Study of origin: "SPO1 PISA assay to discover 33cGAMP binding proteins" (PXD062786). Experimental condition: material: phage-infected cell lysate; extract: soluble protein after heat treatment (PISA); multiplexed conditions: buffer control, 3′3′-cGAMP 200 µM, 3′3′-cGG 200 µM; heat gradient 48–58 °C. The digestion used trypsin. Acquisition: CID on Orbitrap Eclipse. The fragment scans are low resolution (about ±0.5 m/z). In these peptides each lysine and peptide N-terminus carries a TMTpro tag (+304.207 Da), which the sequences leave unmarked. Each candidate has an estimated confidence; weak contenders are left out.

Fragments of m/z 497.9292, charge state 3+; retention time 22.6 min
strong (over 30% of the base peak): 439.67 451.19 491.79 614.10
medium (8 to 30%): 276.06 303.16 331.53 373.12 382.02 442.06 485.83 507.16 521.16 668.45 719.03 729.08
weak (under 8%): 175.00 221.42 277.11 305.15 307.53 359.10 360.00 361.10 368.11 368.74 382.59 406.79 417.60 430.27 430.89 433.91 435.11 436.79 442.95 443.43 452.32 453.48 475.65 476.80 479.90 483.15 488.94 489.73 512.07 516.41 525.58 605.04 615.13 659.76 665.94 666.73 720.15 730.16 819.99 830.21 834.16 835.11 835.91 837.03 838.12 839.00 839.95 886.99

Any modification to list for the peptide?
Yes, list dioxidation on M2.

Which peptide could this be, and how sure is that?
HM[+31.9898]GTDYK
Certainty: 0.90

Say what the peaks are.
ion	m/z
b2++	303.16
b3++	331.53
b4-H2O++	373.12
b4++	382.02
b5++	439.67
b1+	442.06
b1+ 13C	442.95
y1+	451.19
y1+ 13C	452.32
p-H2O+++	491.79
b6++	521.16
y6++	525.58
b2+	605.04
y2+	614.10
y2+ 13C	615.13
y3+	729.08
y3+ 13C	730.16
y4+	830.21

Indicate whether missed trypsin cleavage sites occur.
Missed sites: 0.

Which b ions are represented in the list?
b1, b2, b3, b4, b5 and b6.